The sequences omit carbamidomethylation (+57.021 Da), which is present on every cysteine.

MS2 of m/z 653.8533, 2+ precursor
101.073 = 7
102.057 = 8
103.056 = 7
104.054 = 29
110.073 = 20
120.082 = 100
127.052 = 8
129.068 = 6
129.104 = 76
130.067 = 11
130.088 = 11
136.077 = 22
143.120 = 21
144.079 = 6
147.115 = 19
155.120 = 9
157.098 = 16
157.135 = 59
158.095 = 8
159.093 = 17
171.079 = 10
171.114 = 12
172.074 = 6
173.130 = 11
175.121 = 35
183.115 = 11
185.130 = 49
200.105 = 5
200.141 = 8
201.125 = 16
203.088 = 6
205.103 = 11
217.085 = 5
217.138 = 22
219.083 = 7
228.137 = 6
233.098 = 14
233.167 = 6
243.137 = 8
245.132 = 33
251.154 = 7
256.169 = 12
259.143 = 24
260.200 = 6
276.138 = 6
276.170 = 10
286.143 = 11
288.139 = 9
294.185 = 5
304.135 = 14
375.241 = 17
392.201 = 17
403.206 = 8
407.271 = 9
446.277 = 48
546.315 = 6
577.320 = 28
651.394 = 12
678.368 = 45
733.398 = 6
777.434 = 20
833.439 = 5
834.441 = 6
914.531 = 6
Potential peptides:
1) (+42.01)-M(+15.99)LAGVVTMAVTR: firm
PTMs: acetylation on the N-terminus and oxidation on M1 | Elemental formula: C55H99N15O17S2 | Monoisotopic mass: 1305.6785 Da | Backbone bonds with an ion: 7 of 11 | Neutral mass: 1305.692 Da | Stretches of unproven order: M1-V5
Fragment annotation: y4 at 446.277 | y6 at 678.368 | y1 at 175.121 | imm. M at 104.054 | y5 at 577.320 | y2-NH3 at 259.143 | y7 at 777.434 | y3 at 375.241 | internal-TMA at 304.135 | internal-GVV at 256.169 | y2 at 276.170 | internal-VTMA at 403.206 | y1-NH3 at 158.095 | internal-AGV at 228.137

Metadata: This sample is of Borreliella burgdorferi origin. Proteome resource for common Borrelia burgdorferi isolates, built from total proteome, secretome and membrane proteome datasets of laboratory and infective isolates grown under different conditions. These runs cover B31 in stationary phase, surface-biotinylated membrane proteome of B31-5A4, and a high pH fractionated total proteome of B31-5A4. Sample conditions: strain: B31; time: stationary phase; method: Q Exactive.